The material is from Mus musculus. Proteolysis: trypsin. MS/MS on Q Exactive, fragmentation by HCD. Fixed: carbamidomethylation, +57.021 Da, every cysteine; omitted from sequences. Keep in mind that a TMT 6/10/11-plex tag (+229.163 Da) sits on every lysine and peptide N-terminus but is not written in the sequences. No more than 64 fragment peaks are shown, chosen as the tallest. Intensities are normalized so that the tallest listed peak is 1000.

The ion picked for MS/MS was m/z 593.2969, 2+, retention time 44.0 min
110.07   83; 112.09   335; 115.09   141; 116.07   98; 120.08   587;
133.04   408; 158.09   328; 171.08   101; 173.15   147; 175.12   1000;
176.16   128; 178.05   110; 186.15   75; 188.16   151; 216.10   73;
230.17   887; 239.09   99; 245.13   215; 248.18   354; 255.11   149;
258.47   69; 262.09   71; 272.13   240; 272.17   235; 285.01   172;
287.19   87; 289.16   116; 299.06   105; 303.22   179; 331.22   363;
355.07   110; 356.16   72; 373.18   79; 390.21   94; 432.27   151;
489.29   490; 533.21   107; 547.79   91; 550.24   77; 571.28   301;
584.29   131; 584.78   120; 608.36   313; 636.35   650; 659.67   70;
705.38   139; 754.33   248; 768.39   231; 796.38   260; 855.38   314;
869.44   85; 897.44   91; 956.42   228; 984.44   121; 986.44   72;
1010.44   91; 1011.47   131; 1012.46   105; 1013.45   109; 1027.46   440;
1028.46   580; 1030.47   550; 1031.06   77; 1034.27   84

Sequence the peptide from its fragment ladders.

Neutral mass 1184.579 Da (precursor m/z 593.2969, 2+).

y ions in order from the C-terminus, measured from water plus a proton (19.018):
y1 175.12: +156.10 = R
y2 289.16: +114.04 = N
y3 390.21: +101.05 = T
y4 550.24: +160.03 = C(+57.02)
y6 754.33: +204.09 = possibly F + G (order not shown)
y7 855.38: +101.05 = T
From the end of the y ladder to the whole peptide (MH+): 330.21 = T with the terminal +229.16

For the b series, read from the N-terminus and start from a proton (1.007):
b1 331.22: +330.21 = T with the terminal +229.16
b2 432.27: +101.05 = T
b3 489.29: +57.02 = G
b4 636.35: +147.06 = F
b5 796.38: +160.03 = C(+57.02)
b6 897.44: +101.06 = T
b7 1011.47: +114.03 = N
From the final b ion to the full peptide (MH+, water subtracted): 156.11 = R

It matches TTGFCTNR, which is 1184.581 Da by calculation.

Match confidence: 99%
Peak annotations:
y1+ 175.12
y2+ 289.16
y3+ 390.21
y4+ 550.24
y6+ 754.33
y7+ 855.38
b1+ 331.22
b2+ 432.27
b3+ 489.29
b4+ 636.35
b5+ 796.38
b6+ 897.44
b7+ 1011.47
y1-NH3+ 158.09
y2-NH3+ 272.13
y3-NH3+ 373.18
y4-NH3+ 533.21
a1+ 303.22
a4+ 608.36
a5+ 768.39
a6+ 869.44
p-H2O++ 584.29
p-NH3++ 584.78
int. TN 216.10
int. CT 262.09
immonium R-NH3 112.09
immonium F 120.08
immonium C(cam) 133.04
whole tag 230.17